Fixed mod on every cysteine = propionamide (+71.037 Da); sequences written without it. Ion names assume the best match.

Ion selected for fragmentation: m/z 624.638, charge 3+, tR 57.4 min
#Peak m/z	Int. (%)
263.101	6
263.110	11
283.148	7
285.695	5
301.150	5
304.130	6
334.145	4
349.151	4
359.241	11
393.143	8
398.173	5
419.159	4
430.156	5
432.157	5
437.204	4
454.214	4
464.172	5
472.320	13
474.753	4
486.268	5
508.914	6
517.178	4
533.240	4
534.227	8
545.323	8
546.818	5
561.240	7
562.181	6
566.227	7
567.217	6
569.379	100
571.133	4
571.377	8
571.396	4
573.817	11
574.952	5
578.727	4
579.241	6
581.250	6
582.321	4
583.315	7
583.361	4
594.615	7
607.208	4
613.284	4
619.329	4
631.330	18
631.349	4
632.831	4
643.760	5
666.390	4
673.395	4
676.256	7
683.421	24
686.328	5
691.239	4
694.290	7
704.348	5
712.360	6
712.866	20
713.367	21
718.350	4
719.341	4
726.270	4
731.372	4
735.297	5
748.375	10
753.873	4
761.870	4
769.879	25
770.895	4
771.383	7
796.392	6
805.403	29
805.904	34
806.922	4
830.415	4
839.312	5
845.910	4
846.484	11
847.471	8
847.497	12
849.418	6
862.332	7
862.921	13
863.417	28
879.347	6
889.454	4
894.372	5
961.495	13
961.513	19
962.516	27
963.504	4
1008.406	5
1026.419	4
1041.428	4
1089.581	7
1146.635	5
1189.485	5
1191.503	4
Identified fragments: 263.101 = b2+, 301.150 = internal DGK, 334.145 = b3+, 349.151 = internal ANY, 359.241 = y3+, 393.143 = internal NYD, 472.320 = y4+, 569.379 = y5+, 573.817 = y10++, 631.330 = y11++, 643.760 = b11-NH3++, 666.390 = y6-NH3+, 683.421 = y6+, 704.348 = y12-NH3++, 712.866 = y12++, 713.367 = y12++ isotope, 726.270 = b6+, 769.879 = y13++, 796.392 = y14-H2O++, 805.403 = y14++, 805.904 = y14++ isotope, 846.484 = y7+, 862.921 = y15++, 894.372 = b8-NH3+, 961.513 = y8+, 1008.406 = b9-H2O+, 1026.419 = b9+, 1146.635 = y10+, 1189.485 = b10+
Possible sequences:
#1 FDANYDGKDYNPLLAR (99%)
Chemical formula: C84H122N22O27
Bonds covered: 12 of 15
Species: Homo sapiens
Order not fixed by the main ion series: G7-K8, L14-R16

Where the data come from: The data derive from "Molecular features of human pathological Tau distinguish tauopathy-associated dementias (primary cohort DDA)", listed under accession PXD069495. Species of origin: Homo sapiens. Conditions of this sample: material: cerebral cortex; clinical group: Alzheimer disease; extract: sarkosyl-insoluble fraction. Proteins were digested with trypsin. The spectra were recorded on timsTOF Pro.